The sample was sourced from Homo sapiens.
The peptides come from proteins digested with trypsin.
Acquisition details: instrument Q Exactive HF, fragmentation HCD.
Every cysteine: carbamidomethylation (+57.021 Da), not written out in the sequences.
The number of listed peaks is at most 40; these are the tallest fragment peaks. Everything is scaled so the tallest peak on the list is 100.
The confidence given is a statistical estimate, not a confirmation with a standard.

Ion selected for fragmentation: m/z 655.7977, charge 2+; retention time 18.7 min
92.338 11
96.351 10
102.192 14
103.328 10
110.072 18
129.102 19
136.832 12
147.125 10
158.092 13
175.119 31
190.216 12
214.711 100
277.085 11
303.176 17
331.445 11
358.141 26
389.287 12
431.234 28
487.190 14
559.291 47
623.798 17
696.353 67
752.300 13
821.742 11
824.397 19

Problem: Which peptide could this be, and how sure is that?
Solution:
* (pyro)-QVM(ox)EQHQQQR (99%)

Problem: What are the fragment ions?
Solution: [(175.119, "y(1) +R"), (303.176, "y(2) +Q"), (431.234, "y(3) +Q"), (559.291, "y(4) +Q"), (696.353, "y(5) +H"), (824.397, "y(6) +Q"), (358.141, "b(3) +(pyro)-QVM(ox)"), (487.190, "b(4) +E"), (752.300, "b(6) +QH"), (158.092, "y(1)-NH3"), (623.798, "p-CH4SO²⁺"), (277.085, "internal M(ox)E"), (110.072, "Imm-H")]

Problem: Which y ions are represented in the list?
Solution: y1, y2, y3, y4, y5 and y6.

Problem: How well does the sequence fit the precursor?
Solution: Expected m/z 655.7989; deviation -1.9 ppm.

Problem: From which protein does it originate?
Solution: Ena/VASP-like protein (EVL, Q9UI08), residues 140 to 149.

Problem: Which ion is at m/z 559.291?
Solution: The peak at m/z 559.291 is the ion y(4), which here means the last 4 residues (QQQR), charge 1+.